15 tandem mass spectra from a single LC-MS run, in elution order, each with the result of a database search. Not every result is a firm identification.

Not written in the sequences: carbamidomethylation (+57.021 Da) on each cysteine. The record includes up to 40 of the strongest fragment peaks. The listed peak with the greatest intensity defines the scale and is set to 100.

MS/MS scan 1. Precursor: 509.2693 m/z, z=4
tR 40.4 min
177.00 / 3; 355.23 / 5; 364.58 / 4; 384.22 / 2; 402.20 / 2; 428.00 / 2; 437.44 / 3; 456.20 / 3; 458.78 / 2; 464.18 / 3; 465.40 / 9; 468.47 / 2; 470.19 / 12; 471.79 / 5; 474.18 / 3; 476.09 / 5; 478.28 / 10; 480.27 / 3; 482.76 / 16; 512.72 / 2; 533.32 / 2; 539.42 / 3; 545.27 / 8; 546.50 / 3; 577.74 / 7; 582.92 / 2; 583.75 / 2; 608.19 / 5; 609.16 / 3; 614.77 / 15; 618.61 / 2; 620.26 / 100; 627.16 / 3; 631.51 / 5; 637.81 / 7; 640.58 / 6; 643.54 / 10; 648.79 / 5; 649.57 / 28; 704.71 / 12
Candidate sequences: unassigned

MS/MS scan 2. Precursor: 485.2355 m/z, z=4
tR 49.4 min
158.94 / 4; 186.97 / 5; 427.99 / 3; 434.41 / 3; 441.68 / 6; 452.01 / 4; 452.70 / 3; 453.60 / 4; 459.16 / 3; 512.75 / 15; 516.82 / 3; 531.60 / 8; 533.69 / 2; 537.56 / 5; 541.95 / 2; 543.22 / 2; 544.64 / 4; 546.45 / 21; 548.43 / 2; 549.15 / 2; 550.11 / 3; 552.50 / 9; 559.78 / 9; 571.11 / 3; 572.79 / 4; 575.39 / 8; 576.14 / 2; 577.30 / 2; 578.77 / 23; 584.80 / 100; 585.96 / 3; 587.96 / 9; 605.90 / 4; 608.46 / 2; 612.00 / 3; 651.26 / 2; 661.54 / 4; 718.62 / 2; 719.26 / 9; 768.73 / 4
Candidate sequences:
#1 DADTVDFAAQHEHLRRG (99%)
Chemical formula: C81H124N28O28; Intensity explained: 64%; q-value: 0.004; Organism: Schizosaccharomyces pombe
Ion assignments:
158.94 / 4 ?; 186.97 / 5 b2; 427.99 / 3 ?; 434.41 / 3 ?; 441.68 / 6 ?; 452.01 / 4 ?; 452.70 / 3 ?; 453.60 / 4 ?; 459.16 / 3 ?; 512.75 / 15 y13 3+; 516.82 / 3 y8 2+; 531.60 / 8 ?; 533.69 / 2 ?; 537.56 / 5 ?; 541.95 / 2 ?; 543.22 / 2 ?; 544.64 / 4 ?; 546.45 / 21 y14 3+; 548.43 / 2 ?; 549.15 / 2 ?; 550.11 / 3 ?; 552.50 / 9 y9 2+; 559.78 / 9 ?; 571.11 / 3 ?; 572.79 / 4 ?; 575.39 / 8 ?; 576.14 / 2 ?; 577.30 / 2 ?; 578.77 / 23 y10-H2O 2+ or y15-H2O 3+; 584.80 / 100 y15 3+; 585.96 / 3 ?; 587.96 / 9 y10 2+; 605.90 / 4 ?; 608.46 / 2 ?; 612.00 / 3 ?; 651.26 / 2 ?; 661.54 / 4 y11 2+; 718.62 / 2 ?; 719.26 / 9 b13 2+ or y12 2+; 768.73 / 4 ?

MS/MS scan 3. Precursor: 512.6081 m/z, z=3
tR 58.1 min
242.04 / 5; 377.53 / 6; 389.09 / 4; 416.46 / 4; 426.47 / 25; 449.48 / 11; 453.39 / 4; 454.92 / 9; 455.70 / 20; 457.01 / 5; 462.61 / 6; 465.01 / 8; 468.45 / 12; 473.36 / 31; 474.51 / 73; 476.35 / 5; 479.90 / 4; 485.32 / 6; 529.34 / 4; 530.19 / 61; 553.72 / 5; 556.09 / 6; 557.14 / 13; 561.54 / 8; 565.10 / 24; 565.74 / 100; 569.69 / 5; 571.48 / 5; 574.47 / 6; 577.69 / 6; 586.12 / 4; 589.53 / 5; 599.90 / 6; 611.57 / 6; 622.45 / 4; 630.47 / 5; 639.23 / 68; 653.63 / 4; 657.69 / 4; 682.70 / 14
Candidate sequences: not identified

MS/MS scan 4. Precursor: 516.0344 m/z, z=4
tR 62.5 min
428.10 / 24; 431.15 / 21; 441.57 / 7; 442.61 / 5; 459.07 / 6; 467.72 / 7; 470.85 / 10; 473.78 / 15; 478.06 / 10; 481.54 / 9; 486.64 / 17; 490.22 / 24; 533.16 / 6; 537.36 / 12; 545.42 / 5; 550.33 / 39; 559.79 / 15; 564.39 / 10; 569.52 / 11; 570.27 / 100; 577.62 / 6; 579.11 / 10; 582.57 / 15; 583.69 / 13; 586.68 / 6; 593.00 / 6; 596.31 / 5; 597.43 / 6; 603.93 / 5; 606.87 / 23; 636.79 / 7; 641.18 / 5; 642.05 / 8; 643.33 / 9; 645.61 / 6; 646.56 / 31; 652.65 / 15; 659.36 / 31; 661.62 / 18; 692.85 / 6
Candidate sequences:
#1 DEALKTIPELKMHLSKAH (80%)
Ion assignments:
428.10 / 24 ?; 431.15 / 21 ?; 441.57 / 7 ?; 442.61 / 5 ?; 459.07 / 6 ?; 467.72 / 7 ?; 470.85 / 10 ?; 473.78 / 15 ?; 478.06 / 10 ?; 481.54 / 9 ?; 486.64 / 17 ?; 490.22 / 24 ?; 533.16 / 6 ?; 537.36 / 12 ?; 545.42 / 5 ?; 550.33 / 39 ?; 559.79 / 15 ?; 564.39 / 10 ?; 569.52 / 11 ?; 570.27 / 100 ?; 577.62 / 6 ?; 579.11 / 10 ?; 582.57 / 15 ?; 583.69 / 13 ?; 586.68 / 6 ?; 593.00 / 6 ?; 596.31 / 5 ?; 597.43 / 6 y10 2+; 603.93 / 5 ?; 606.87 / 23 ?; 636.79 / 7 ?; 641.18 / 5 ?; 642.05 / 8 ?; 643.33 / 9 ?; 645.61 / 6 ?; 646.56 / 31 ?; 652.65 / 15 ?; 659.36 / 31 ?; 661.62 / 18 ?; 692.85 / 6 ?

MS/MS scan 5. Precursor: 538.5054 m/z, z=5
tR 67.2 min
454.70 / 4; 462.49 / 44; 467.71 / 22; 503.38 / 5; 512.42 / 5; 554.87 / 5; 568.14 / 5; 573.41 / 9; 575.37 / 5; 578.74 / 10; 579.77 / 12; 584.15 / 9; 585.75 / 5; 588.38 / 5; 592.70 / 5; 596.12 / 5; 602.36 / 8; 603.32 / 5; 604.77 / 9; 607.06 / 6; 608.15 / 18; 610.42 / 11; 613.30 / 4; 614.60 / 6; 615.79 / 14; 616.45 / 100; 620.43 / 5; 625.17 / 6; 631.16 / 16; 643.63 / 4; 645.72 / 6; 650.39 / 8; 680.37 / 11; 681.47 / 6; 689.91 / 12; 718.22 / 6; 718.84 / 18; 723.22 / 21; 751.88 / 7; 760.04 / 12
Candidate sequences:
#1 PLIIVSGYPSSGKTTRSNELKKALE (75%)
Ion assignments:
454.70 / 4 ?; 462.49 / 44 ?; 467.71 / 22 ?; 503.38 / 5 ?; 512.42 / 5 ?; 554.87 / 5 ?; 568.14 / 5 ?; 573.41 / 9 ?; 575.37 / 5 ?; 578.74 / 10 ?; 579.77 / 12 ?; 584.15 / 9 ?; 585.75 / 5 ?; 588.38 / 5 y5; 592.70 / 5 ?; 596.12 / 5 ?; 602.36 / 8 ?; 603.32 / 5 ?; 604.77 / 9 ?; 607.06 / 6 ?; 608.15 / 18 ?; 610.42 / 11 ?; 613.30 / 4 ?; 614.60 / 6 ?; 615.79 / 14 ?; 616.45 / 100 y17 3+; 620.43 / 5 ?; 625.17 / 6 ?; 631.16 / 16 ?; 643.63 / 4 ?; 645.72 / 6 ?; 650.39 / 8 b13 2+; 680.37 / 11 b7; 681.47 / 6 b7 13C; 689.91 / 12 ?; 718.22 / 6 ?; 718.84 / 18 ?; 723.22 / 21 ?; 751.88 / 7 ?; 760.04 / 12 ?

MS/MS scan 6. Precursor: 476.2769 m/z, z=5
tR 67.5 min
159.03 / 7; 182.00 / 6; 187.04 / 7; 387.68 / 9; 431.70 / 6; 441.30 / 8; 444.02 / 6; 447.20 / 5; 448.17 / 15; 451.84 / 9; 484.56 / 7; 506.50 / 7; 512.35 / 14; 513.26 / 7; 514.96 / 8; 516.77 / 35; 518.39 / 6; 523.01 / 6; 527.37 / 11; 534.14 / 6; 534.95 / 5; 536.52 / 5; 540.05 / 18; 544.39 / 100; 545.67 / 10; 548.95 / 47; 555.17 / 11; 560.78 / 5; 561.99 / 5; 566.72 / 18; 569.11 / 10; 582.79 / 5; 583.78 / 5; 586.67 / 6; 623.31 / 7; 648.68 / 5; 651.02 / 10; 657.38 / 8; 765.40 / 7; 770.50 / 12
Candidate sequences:
#1 DAEIKLEKLVNRKQSLALTHA (90%)
Chemical formula: C104H181N31O32; Intensity explained: 8%; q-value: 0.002; Organism: Schizosaccharomyces pombe
Ion assignments:
159.03 / 7 ?; 182.00 / 6 ?; 187.04 / 7 b2; 387.68 / 9 ?; 431.70 / 6 ?; 441.30 / 8 y4; 444.02 / 6 ?; 447.20 / 5 ?; 448.17 / 15 ?; 451.84 / 9 ?; 484.56 / 7 ?; 506.50 / 7 ?; 512.35 / 14 y5; 513.26 / 7 ?; 514.96 / 8 ?; 516.77 / 35 ?; 518.39 / 6 ?; 523.01 / 6 ?; 527.37 / 11 y14 3+; 534.14 / 6 ?; 534.95 / 5 ?; 536.52 / 5 ?; 540.05 / 18 ?; 544.39 / 100 ?; 545.67 / 10 ?; 548.95 / 47 ?; 555.17 / 11 ?; 560.78 / 5 ?; 561.99 / 5 ?; 566.72 / 18 ?; 569.11 / 10 ?; 582.79 / 5 ?; 583.78 / 5 ?; 586.67 / 6 ?; 623.31 / 7 ?; 648.68 / 5 ?; 651.02 / 10 ?; 657.38 / 8 ?; 765.40 / 7 ?; 770.50 / 12 ?

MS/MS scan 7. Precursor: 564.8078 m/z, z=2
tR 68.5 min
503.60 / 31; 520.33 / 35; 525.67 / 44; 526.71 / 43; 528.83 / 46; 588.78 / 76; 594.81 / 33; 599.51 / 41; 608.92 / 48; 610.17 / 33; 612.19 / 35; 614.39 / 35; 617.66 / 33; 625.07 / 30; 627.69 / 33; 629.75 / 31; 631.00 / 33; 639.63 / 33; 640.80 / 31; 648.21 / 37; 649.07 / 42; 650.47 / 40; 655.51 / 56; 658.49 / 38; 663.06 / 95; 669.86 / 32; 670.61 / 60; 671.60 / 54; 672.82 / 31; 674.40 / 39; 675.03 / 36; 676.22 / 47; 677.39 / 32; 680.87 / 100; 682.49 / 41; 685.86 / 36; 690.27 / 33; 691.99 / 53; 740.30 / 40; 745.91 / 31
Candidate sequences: unknown

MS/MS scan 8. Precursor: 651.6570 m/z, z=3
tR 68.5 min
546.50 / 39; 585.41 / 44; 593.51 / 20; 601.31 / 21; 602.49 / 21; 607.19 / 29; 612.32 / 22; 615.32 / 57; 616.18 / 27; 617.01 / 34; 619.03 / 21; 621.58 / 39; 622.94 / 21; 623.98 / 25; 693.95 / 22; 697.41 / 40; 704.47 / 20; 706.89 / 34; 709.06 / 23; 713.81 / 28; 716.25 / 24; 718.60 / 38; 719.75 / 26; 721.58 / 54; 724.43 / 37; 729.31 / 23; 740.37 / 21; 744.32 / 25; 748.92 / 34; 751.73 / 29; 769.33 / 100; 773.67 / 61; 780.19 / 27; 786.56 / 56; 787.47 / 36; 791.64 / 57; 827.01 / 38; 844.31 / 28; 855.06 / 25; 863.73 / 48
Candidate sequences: unidentified

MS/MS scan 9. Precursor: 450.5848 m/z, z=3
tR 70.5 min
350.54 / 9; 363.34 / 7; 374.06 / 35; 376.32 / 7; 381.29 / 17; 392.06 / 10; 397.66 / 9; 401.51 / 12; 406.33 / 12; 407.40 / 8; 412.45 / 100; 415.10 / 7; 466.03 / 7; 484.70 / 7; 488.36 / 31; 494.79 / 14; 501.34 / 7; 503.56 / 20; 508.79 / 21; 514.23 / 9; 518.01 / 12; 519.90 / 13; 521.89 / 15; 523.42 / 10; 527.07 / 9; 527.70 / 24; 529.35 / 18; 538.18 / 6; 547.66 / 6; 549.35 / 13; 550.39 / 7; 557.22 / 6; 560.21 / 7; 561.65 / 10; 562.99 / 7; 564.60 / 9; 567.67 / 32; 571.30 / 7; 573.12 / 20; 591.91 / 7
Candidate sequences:
#1 DTKEDVLKRVF (55%)
Ion assignments:
350.54 / 9 ?; 363.34 / 7 ?; 374.06 / 35 ?; 376.32 / 7 ?; 381.29 / 17 y6 2+; 392.06 / 10 ?; 397.66 / 9 ?; 401.51 / 12 b7 2+; 406.33 / 12 ?; 407.40 / 8 ?; 412.45 / 100 y10 3+; 415.10 / 7 ?; 466.03 / 7 ?; 484.70 / 7 ?; 488.36 / 31 ?; 494.79 / 14 ?; 501.34 / 7 ?; 503.56 / 20 y8 2+; 508.79 / 21 ?; 514.23 / 9 ?; 518.01 / 12 ?; 519.90 / 13 ?; 521.89 / 15 ?; 523.42 / 10 ?; 527.07 / 9 ?; 527.70 / 24 ?; 529.35 / 18 ?; 538.18 / 6 ?; 547.66 / 6 ?; 549.35 / 13 y4; 550.39 / 7 ?; 557.22 / 6 ?; 560.21 / 7 ?; 561.65 / 10 ?; 562.99 / 7 ?; 564.60 / 9 ?; 567.67 / 32 y9 2+; 571.30 / 7 ?; 573.12 / 20 ?; 591.91 / 7 ?

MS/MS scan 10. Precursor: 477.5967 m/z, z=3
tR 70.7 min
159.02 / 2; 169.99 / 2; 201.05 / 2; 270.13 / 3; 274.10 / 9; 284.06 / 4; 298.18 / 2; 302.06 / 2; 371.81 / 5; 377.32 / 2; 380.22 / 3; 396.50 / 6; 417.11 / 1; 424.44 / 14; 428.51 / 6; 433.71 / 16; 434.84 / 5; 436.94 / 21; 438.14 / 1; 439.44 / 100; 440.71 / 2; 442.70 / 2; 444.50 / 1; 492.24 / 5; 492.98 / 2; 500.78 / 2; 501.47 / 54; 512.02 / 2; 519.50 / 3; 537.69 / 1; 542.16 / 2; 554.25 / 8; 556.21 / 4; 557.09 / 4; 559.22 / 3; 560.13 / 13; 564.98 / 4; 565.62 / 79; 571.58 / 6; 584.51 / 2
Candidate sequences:
#1 DWKELSVRLRE (95%)
Chemical formula: C63H103N19O19; Intensity explained: 67%; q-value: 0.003; Organism: Schizosaccharomyces pombe
Ion assignments:
159.02 / 2 ?; 169.99 / 2 ?; 201.05 / 2 ?; 270.13 / 3 ?; 274.10 / 9 a2; 284.06 / 4 b2-H2O; 298.18 / 2 ?; 302.06 / 2 b2; 371.81 / 5 ?; 377.32 / 2 ?; 380.22 / 3 ?; 396.50 / 6 ?; 417.11 / 1 ?; 424.44 / 14 ?; 428.51 / 6 ?; 433.71 / 16 ?; 434.84 / 5 ?; 436.94 / 21 y7 2+; 438.14 / 1 ?; 439.44 / 100 y10 3+; 440.71 / 2 ?; 442.70 / 2 ?; 444.50 / 1 ?; 492.24 / 5 ?; 492.98 / 2 ?; 500.78 / 2 ?; 501.47 / 54 y8 2+; 512.02 / 2 ?; 519.50 / 3 ?; 537.69 / 1 ?; 542.16 / 2 ?; 554.25 / 8 ?; 556.21 / 4 ?; 557.09 / 4 ?; 559.22 / 3 b4; 560.13 / 13 ?; 564.98 / 4 ?; 565.62 / 79 y9 2+; 571.58 / 6 ?; 584.51 / 2 ?

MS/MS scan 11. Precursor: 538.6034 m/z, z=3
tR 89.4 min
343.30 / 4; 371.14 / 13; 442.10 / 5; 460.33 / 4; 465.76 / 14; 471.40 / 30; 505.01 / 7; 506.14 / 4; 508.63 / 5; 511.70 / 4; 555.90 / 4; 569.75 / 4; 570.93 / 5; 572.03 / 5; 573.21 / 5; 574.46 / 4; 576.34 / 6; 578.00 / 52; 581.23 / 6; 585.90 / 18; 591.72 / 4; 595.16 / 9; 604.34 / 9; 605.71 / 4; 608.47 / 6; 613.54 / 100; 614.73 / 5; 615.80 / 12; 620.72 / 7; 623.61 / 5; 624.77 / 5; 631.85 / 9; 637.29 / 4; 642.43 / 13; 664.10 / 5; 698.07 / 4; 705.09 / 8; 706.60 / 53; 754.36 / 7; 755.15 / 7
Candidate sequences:
#1 DSWALNEFVKYNK (90%)
Chemical formula: C75H108N18O22; Intensity explained: 55%; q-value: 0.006; Organism: Schizosaccharomyces pombe
Ion assignments:
343.30 / 4 ?; 371.14 / 13 b3-H2O; 442.10 / 5 ?; 460.33 / 4 ?; 465.76 / 14 ?; 471.40 / 30 y11 3+; 505.01 / 7 ?; 506.14 / 4 ?; 508.63 / 5 ?; 511.70 / 4 ?; 555.90 / 4 ?; 569.75 / 4 ?; 570.93 / 5 ?; 572.03 / 5 ?; 573.21 / 5 b5; 574.46 / 4 ?; 576.34 / 6 ?; 578.00 / 52 y9 2+; 581.23 / 6 ?; 585.90 / 18 ?; 591.72 / 4 ?; 595.16 / 9 ?; 604.34 / 9 y10-H2O 2+; 605.71 / 4 ?; 608.47 / 6 ?; 613.54 / 100 y10 2+; 614.73 / 5 ?; 615.80 / 12 ?; 620.72 / 7 ?; 623.61 / 5 ?; 624.77 / 5 ?; 631.85 / 9 ?; 637.29 / 4 ?; 642.43 / 13 ?; 664.10 / 5 ?; 698.07 / 4 ?; 705.09 / 8 ?; 706.60 / 53 y11 2+; 754.36 / 7 ?; 755.15 / 7 ?

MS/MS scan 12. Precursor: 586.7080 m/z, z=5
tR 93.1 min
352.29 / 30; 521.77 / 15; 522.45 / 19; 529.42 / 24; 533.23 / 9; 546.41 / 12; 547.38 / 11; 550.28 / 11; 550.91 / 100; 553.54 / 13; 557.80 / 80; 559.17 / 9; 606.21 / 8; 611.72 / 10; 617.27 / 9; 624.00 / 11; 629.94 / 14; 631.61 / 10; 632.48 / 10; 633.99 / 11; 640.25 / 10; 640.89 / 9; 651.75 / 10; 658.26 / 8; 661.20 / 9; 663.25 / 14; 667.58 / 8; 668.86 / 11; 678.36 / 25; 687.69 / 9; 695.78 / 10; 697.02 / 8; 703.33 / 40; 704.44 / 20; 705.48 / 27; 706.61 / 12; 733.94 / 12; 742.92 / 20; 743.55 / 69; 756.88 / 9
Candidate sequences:
#1 DGWEKRGIDVGRLCKFPVLPFTTTH (90%)
Chemical formula: C133H205N37O36S; Intensity explained: 25%; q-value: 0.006; Organism: Schizosaccharomyces pombe
Ion assignments:
352.29 / 30 y6 2+; 521.77 / 15 ?; 522.45 / 19 ?; 529.42 / 24 b9 2+; 533.23 / 9 ?; 546.41 / 12 ?; 547.38 / 11 ?; 550.28 / 11 ?; 550.91 / 100 ?; 553.54 / 13 ?; 557.80 / 80 ?; 559.17 / 9 ?; 606.21 / 8 y5; 611.72 / 10 ?; 617.27 / 9 ?; 624.00 / 11 ?; 629.94 / 14 ?; 631.61 / 10 ?; 632.48 / 10 ?; 633.99 / 11 ?; 640.25 / 10 ?; 640.89 / 9 ?; 651.75 / 10 ?; 658.26 / 8 ?; 661.20 / 9 ?; 663.25 / 14 ?; 667.58 / 8 ?; 668.86 / 11 ?; 678.36 / 25 ?; 687.69 / 9 ?; 695.78 / 10 ?; 697.02 / 8 ?; 703.33 / 40 y6; 704.44 / 20 y6 13C; 705.48 / 27 ?; 706.61 / 12 ?; 733.94 / 12 ?; 742.92 / 20 ?; 743.55 / 69 b19 3+; 756.88 / 9 ?

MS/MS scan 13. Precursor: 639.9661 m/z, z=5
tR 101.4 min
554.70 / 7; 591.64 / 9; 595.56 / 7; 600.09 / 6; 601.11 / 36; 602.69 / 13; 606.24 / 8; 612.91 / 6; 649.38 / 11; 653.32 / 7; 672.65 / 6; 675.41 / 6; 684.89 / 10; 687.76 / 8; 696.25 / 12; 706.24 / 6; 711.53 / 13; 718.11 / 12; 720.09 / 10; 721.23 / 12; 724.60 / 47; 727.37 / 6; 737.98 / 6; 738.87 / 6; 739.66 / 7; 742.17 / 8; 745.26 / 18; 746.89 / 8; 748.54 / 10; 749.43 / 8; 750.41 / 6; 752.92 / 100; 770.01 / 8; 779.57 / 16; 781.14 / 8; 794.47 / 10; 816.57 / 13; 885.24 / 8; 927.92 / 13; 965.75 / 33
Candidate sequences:
#1 DISGRIRRGPAPLNLAIPAYTFEGSKIIIG (90%)
Chemical formula: C145H239N41O40; Intensity explained: 39%; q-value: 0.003; Organism: Schizosaccharomyces pombe
Ion assignments:
554.70 / 7 ?; 591.64 / 9 ?; 595.56 / 7 ?; 600.09 / 6 ?; 601.11 / 36 b17 3+; 602.69 / 13 ?; 606.24 / 8 ?; 612.91 / 6 ?; 649.38 / 11 ?; 653.32 / 7 ?; 672.65 / 6 ?; 675.41 / 6 ?; 684.89 / 10 ?; 687.76 / 8 ?; 696.25 / 12 ?; 706.24 / 6 ?; 711.53 / 13 b20 3+; 718.11 / 12 ?; 720.09 / 10 ?; 721.23 / 12 ?; 724.60 / 47 ?; 727.37 / 6 ?; 737.98 / 6 ?; 738.87 / 6 ?; 739.66 / 7 ?; 742.17 / 8 ?; 745.26 / 18 b21 3+; 746.89 / 8 ?; 748.54 / 10 ?; 749.43 / 8 ?; 750.41 / 6 ?; 752.92 / 100 b14 2+; 770.01 / 8 ?; 779.57 / 16 ?; 781.14 / 8 ?; 794.47 / 10 ?; 816.57 / 13 y8; 885.24 / 8 ?; 927.92 / 13 ?; 965.75 / 33 b27 3+

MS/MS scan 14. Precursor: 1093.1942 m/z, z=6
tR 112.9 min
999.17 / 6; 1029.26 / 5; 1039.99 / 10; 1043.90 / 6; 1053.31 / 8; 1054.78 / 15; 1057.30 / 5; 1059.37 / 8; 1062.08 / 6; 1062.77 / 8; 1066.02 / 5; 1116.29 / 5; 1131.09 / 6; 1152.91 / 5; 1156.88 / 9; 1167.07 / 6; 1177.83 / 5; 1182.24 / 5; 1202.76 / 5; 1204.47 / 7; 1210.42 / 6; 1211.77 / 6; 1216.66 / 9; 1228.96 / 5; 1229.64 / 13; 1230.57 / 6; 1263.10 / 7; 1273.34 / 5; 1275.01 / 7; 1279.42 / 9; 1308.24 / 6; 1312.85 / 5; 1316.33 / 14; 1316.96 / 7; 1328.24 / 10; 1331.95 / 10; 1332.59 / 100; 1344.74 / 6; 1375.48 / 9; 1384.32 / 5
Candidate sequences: unknown

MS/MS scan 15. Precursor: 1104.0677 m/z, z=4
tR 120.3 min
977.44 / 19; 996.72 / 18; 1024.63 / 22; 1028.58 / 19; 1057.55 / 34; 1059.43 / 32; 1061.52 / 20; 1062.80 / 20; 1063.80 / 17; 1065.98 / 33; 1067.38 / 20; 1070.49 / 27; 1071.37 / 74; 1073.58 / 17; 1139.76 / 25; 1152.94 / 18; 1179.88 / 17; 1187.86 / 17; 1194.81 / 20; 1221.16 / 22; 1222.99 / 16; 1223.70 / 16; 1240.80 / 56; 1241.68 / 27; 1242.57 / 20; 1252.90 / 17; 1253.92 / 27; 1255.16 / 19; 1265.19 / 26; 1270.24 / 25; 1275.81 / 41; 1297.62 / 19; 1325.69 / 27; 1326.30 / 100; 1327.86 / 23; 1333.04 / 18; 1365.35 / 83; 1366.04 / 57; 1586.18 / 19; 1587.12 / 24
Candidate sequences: none found

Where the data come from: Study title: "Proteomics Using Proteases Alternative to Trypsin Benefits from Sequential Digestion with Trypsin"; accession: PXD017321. The biological source of the sample is Schizosaccharomyces pombe OY26. The study compares proteases alternative to trypsin (elastase, AspN, GluC, chymotrypsin, proteinase K), alone or in sequential digestion with trypsin, for protein identification and sequence coverage in fission yeast whole cell lysates. The runs deposited here are replicate digests of one lysate with AspN or GluC. Recorded for this sample: strain: oy26; material: whole cell lysate; extract: in-gel digest with AspN. Enzyme used for proteolysis: Asp-N. Note that the data were acquired on LTQ Orbitrap Elite with CID fragmentation. Fragment tolerance: 0.5 m/z.